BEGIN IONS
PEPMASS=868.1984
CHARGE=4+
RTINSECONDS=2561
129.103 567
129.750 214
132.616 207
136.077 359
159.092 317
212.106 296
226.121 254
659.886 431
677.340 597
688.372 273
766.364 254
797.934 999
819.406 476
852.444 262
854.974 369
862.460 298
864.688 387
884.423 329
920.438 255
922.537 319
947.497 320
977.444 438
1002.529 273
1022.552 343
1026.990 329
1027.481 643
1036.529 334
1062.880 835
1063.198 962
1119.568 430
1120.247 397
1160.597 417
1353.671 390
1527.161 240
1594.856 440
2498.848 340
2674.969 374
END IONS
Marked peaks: 1062.880 y29^3, 977.444 y17^2, 659.886 b13^2, 1119.568 y31^3, 884.423 y15^2, 1026.990 y18^2, 862.460 y7
Peptide candidates: {"LGIGDVTRPLPQAVVDAM[Oxidation]QEAVAEMGRPETFR": "30%", "LGIGDVTRPLPQAVVDAMQEAVAEM[Oxidation]GRPETFR": "30%"}
Neutral mass: 3468.764 Da

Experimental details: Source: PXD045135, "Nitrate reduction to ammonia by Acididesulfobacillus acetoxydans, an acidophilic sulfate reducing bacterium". Source species: Acididesulfobacillus acetoxydans. The sample was digested using trypsin. Tandem mass spectra were obtained on Orbitrap Exploris 480 by means of HCD fragmentation.